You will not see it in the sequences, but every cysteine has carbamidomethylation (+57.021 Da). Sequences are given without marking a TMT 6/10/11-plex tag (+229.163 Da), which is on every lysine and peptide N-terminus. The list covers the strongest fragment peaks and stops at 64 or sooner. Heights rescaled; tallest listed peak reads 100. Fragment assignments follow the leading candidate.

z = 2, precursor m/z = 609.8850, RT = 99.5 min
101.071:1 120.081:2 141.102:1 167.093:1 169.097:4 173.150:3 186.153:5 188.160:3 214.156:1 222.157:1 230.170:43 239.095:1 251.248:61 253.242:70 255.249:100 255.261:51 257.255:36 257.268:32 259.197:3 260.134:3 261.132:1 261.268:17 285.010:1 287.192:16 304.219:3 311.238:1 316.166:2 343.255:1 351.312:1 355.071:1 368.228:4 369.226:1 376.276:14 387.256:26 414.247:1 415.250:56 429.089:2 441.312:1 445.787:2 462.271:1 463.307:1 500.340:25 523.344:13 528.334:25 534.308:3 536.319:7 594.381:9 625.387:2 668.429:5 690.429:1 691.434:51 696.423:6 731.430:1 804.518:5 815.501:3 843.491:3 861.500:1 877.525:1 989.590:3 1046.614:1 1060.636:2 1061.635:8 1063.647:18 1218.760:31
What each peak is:
376.276	y1 +K
523.344	y2 +F
594.381	y3 +A
691.434	y4 +P
804.518	y5 +L
287.192	b1 +G
415.250	b2 +Q
528.334	b3 +L
625.387	b4 +P
696.423	b5 +A
843.491	b6 +F
259.197	a1
387.256	a2
500.340	a3
668.429	a5
815.501	a6
1218.760	precursor
316.166	int PAF
101.071	imm. Q
120.081	imm. F
230.170	tag ion
Assignment: GQLPAFK (0.99)
PTMs: only the fixed ones | Molecular formula: C52[13C]8H97N11[15N]2O13 | Error: +1.4 ppm | Cleavages seen: 6 of 6 | Measured neutral mass: 1217.755 Da

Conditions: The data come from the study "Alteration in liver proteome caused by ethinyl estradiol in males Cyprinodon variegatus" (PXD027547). Species sampled: Cyprinodon variegatus. Experimental condition: run type: fraction series; material: liver; sex: male; TMT mix: 5 ethinyl estradiol 100 ng/L pools and 5 solvent control (DMSO) pools; time: 7 days exposure. Protease for the digest: trypsin. Source instrument: LTQ Orbitrap Elite.